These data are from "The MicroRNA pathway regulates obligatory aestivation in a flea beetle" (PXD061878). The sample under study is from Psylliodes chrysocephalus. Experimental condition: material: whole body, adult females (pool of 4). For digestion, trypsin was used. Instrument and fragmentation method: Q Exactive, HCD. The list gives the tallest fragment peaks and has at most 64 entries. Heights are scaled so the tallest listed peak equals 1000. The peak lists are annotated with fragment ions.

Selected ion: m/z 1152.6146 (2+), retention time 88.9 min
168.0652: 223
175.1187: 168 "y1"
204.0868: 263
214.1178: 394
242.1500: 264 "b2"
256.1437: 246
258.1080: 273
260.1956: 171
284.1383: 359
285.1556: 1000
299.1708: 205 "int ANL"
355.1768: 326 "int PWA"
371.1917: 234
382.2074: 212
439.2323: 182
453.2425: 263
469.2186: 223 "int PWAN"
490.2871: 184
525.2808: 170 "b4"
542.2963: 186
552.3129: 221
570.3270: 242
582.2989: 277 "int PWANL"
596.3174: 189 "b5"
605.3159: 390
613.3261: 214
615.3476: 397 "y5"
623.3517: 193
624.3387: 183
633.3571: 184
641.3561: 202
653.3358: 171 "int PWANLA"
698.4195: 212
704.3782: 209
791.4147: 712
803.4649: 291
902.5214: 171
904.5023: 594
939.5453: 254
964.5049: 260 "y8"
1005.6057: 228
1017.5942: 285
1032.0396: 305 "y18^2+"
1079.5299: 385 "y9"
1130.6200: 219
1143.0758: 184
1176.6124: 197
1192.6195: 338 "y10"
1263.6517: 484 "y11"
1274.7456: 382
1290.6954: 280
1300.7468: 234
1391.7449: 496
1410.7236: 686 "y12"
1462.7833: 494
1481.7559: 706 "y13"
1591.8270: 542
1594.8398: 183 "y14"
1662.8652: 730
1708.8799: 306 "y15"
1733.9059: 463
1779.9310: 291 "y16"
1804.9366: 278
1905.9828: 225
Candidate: LQPWANLAFALDTFTPELTR
Probability correct: 90%
PTMs: none; Chemical formula: C108H162N26O30; Theoretical neutral mass: 2303.1950 Da; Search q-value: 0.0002; Source protein: acid phosphatase (PSYICH_LOCUS12893, A0A9P0CZ68); Position in protein: 222-241; Protein's organism: Psylliodes chrysocephalus; Measured neutral mass: 2303.215 Da
Probably mixed in: VNALTAAAEATC[+57.0215]LILSVDETIK [z=2] - b2 = 214.1178 | y2 = 260.1956 | b3 = 285.1556 | y4 = 490.2871 | b6 = 570.3270 | y5 = 605.3159 | b7 = 641.3561 | y6 = 704.3782 | y7 = 791.4147 | y8 = 904.5023 | y11 = 1290.6954 | y12 = 1391.7449 | y13 = 1462.7833 | y14 = 1591.8270 | y15 = 1662.8652 | y16 = 1733.9059 | y17 = 1804.9366 | y18 = 1905.9828